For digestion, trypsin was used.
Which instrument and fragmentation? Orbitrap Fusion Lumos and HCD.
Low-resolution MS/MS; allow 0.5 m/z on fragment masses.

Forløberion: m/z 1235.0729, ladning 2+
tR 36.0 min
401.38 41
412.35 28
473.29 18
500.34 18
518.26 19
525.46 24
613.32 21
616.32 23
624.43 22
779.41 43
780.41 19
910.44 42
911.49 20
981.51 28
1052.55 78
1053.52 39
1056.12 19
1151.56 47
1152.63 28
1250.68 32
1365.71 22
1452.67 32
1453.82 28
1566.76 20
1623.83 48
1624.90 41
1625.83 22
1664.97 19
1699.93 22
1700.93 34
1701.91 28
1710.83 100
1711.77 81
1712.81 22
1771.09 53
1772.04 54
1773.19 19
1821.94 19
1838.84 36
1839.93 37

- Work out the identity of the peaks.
  y16 1710.83
y16 13C 1711.77
y9 1052.55
y15 1623.83
y10 1151.56
y6 779.41
y7 910.44
y15 13C 1624.90
y3 401.38
y9 13C 1053.52
y17 13C 1839.93
y17 1838.84
y11 1250.68
y13 1452.67
y8 981.51
y10 13C 1152.63
y13 13C 1453.82
y5 616.32
y12 1365.71
b6-H2O 613.32
y7 13C 911.49
y14 1566.76
y6 13C 780.41
y17-NH3 1821.94
b5 518.26
b5-H2O 500.34

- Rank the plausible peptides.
  AMIDSLQSGNSDVVAAMYNTPER
Match probability: 99%